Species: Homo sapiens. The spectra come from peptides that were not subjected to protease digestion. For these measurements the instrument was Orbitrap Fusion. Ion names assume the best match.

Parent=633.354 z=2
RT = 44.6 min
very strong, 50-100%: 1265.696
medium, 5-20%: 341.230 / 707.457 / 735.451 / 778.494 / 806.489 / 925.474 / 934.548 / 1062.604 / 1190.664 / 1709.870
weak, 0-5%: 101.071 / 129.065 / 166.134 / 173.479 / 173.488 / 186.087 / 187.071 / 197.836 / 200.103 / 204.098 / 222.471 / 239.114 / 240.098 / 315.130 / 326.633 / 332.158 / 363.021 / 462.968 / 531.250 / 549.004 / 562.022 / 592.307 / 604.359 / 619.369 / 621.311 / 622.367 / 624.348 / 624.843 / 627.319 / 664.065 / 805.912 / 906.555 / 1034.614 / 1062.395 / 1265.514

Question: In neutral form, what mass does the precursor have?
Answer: 1264.693 Da, obtained as 2 × (m/z − 1.00728).

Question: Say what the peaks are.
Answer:
204.10 → y2
332.16 → y3
531.25 → y5
925.47 → y9
341.23 → b3
622.37 → b6
735.45 → b7
806.49 → b8
934.55 → b9
1062.60 → b10
1190.66 → b11
186.09 → y2-H2O
187.07 → y2-NH3
315.13 → y3-NH3
604.36 → b6-H2O
707.46 → a7
778.49 → a8
906.56 → a9
1034.61 → a10
624.35 → precursor-H2O^2+
624.84 → precursor-NH3^2+
1265.70 → precursor
101.07 → imm Q

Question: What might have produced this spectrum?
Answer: RLAPPSLAQQQG (0.99)

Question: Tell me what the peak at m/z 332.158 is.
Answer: m/z 332.158 is y3: the last 3 residues (QQG), charge 1+.

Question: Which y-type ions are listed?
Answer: y2, y3, y5 and y9.

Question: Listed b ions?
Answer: b3, b6, b7, b8, b9, b10 and b11.

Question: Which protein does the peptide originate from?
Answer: Protein PRRC2C (PRRC2C, Q9Y520), residues 2404 to 2415.